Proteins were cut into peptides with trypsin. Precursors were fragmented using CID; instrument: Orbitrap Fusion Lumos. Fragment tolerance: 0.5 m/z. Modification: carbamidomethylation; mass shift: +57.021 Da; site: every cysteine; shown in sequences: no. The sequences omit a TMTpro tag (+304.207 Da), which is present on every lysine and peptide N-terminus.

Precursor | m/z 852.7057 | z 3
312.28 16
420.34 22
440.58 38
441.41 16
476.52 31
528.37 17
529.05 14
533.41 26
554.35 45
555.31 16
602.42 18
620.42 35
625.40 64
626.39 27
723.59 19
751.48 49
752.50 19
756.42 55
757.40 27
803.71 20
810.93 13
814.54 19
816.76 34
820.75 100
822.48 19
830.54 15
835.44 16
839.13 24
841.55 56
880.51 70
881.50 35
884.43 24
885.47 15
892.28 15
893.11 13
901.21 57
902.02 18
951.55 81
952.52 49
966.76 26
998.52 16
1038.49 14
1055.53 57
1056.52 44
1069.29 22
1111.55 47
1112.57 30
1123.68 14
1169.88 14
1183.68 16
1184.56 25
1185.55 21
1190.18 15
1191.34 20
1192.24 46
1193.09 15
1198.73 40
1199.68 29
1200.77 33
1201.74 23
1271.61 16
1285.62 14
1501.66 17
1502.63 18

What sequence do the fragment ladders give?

At charge 3+, a precursor m/z of 852.7057 gives a neutral mass of 2555.095 Da.

y series, read from the C-terminus, beginning at water plus a proton (19.018):
y2 312.28: +293.26 = perhaps H + R (order unknown)
y4 554.35: +242.07 = perhaps E + L/I, or N + Q (order unknown)
y5 625.40: +71.05 = A
y6 756.42: +131.02 = M
y7 884.43: +128.01 = Q
y8 998.52: +114.09 = N
y9 1055.53: +57.01 = G
y10 1184.56: +129.03 = E
y11 1285.62: +101.06 = T
MH+ minus the last y ion: 1270.48 = a gap (residues unknown)

b series, read from the N-terminus, starting from a proton (1.007):
b1 420.34: +419.33 = D with the terminal +304.21
b2 533.41: +113.07 = L/I
b3 620.42: +87.01 = S
b5 880.51: +260.09 = perhaps E + M, or F + L/I, or L/I + M(+15.99), or P + Y (order unknown)
b6 951.55: +71.04 = A
b7 1111.55: +160.00 = C(+57.02)
b8 1271.61: +160.06 = C(+57.02)
b10 1501.66: +230.05 = perhaps D + D, or E + T, or M + V (order unknown)

What the steps support is DLS(260.09 Da)ACCTEGNQMA(242.07 Da)(293.26 Da); they leave the rest open. L stands for leucine or isoleucine, which have the same mass.

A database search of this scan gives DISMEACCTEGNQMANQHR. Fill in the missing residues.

ME weighs 260.083, for the gap of 260.09.
NQ weighs 242.102, for the gap of 242.07.
HR weighs 293.160, for the gap of 293.26.
Peptide mass: 2555.095 Da (calculated).

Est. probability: 99%
Annotation:
* 312.28 = y2
* 420.34 = b1
* 528.37 = y9(2+)
* 533.41 = b2
* 554.35 = y4
* 555.31 = y4 13C
* 602.42 = b3-H2O
* 620.42 = b3
* 625.40 = y5
* 626.39 = y5 13C
* 723.59 = y12(2+)
* 751.48 = b4 or b10(2+)
* 756.42 = y6
* 757.40 = y6 13C
* 803.71 = y13(2+)
* 839.13 = y14(2+)
* 880.51 = b5
* 881.50 = b5 13C
* 884.43 = y7
* 885.47 = y7 13C
* 901.21 = b13(2+)
* 951.55 = b6
* 952.52 = b6 13C
* 966.76 = b14(2+)
* 998.52 = y8
* 1038.49 = y9-NH3
* 1055.53 = y9
* 1056.52 = y9 13C
* 1069.29 = y18(2+)
* 1111.55 = b7
* 1112.57 = b7 13C
* 1184.56 = y10
* 1185.55 = y10 13C
* 1271.61 = b8
* 1285.62 = y11
* 1501.66 = b10
* 1502.63 = b10 13C